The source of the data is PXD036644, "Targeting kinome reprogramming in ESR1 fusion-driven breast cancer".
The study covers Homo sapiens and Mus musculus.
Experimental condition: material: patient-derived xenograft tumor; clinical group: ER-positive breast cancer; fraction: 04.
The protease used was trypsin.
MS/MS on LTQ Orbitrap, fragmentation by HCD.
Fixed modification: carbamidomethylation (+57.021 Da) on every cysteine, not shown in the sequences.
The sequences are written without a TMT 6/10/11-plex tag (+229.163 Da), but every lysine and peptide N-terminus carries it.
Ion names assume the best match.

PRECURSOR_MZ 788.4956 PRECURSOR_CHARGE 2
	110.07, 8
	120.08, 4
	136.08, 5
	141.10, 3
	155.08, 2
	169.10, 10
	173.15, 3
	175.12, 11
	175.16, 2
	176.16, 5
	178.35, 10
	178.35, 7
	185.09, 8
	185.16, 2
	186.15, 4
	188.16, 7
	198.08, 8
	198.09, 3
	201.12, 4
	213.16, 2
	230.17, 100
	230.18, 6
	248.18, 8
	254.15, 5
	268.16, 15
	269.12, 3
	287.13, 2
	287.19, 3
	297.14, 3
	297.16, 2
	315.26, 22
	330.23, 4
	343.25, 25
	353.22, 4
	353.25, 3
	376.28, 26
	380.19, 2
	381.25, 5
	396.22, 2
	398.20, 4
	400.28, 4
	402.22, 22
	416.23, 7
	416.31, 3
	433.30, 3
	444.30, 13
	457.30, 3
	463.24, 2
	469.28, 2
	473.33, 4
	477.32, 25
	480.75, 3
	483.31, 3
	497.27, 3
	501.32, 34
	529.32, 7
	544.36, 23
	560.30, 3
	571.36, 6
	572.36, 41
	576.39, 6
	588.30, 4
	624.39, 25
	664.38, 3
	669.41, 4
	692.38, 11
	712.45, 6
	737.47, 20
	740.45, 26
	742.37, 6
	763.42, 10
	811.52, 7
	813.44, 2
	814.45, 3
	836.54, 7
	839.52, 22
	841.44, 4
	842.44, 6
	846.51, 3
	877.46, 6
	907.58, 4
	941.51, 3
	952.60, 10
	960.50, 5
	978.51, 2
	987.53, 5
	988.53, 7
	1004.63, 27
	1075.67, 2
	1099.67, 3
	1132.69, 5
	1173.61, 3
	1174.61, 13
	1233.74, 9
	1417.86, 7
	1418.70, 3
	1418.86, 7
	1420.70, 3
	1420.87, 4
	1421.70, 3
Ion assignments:
376.28,y1 +K
477.32,y2 +T
624.39,y3 +F
737.47,y4 +I
836.54,y5 +V
907.58,y6 +A
1004.63,y7 +P
1075.67,y8 +A
1132.69,y9 +G
1233.74,y10 +T
343.25,b1 +I
444.30,b2 +T
501.32,b3 +G
572.36,b4 +A
669.41,b5 +P
740.45,b6 +A
839.52,b7 +V
952.60,b8 +I
1099.67,b9 +F
483.31,b3-H2O
315.26,a1
416.31,a2
473.33,a3
544.36,a4
712.45,a6
811.52,a7
141.10,AP-CO internal
169.10,AP internal
185.16,VI-CO internal
213.16,VI internal
268.16,PAV internal
297.16,GAPA internal
381.25,PAVI internal
120.08,imm F
230.17,cleaved tag
Possible identities:
1) ITGAPAVIFTK [0.99]
Chemical formula: C69[13C]8H128N14[15N]2O18
Species: Homo sapiens
Neutral mass: 1574.977 Da
Residues the ladder does not order: none